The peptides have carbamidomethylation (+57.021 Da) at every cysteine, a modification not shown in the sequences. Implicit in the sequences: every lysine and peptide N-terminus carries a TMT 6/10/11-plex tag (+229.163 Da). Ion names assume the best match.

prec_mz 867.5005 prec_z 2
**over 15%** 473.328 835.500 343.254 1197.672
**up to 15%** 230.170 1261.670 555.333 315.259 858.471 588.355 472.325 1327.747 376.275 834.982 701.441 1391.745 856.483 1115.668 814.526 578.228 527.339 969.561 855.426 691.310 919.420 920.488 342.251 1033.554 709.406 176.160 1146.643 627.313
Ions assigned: 376.275: y1, 473.328: y2, 588.355: y3, 701.441: y4, 814.526: y5, 1391.745: y10, 343.254: b1, 555.333: b3, 1033.554: b7, 1146.643: b8, 1261.670: b9, 1115.668: y8-CH4SO, 1327.747: y10-CH4SO, 709.406: b5-CH4SO, 969.561: b7-CH4SO, 1197.672: b9-CH4SO, 315.259: a1, 527.339: a3, 835.500: precursor-CH4SO²⁺, 578.228: int(PDM(ox)AF), 691.310: int(PDM(ox)AFI), 230.170: intact tag
Candidates, best first:
1. LPDM(ox)AFIIDPK (prob. 99%)
Modified residues: oxidation on M4
Elemental formula: C75[13C]8H134N14[15N]2O21S
Theoretical neutral mass: 1732.9839 Da
Matched intensity: 92%
Backbone bonds with an ion: 7 of 10
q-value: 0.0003
Organism: Oceanidesulfovibrio marinus
Order not fixed by the main ion series: P2-D3, M4-F6

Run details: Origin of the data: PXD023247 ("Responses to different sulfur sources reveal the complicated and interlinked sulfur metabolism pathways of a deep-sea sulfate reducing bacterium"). The sample originates from Oceanidesulfovibrio marinus. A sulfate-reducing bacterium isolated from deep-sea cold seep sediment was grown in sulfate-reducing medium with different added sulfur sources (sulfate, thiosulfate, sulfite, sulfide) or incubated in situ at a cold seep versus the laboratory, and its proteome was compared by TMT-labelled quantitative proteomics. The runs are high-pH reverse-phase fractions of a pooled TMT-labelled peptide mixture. Sample conditions: run type: fraction series; strain: CS1; material: cells. Digestion of the proteins employed trypsin. The instrument was Q Exactive Plus, and the fragmentation method was HCD.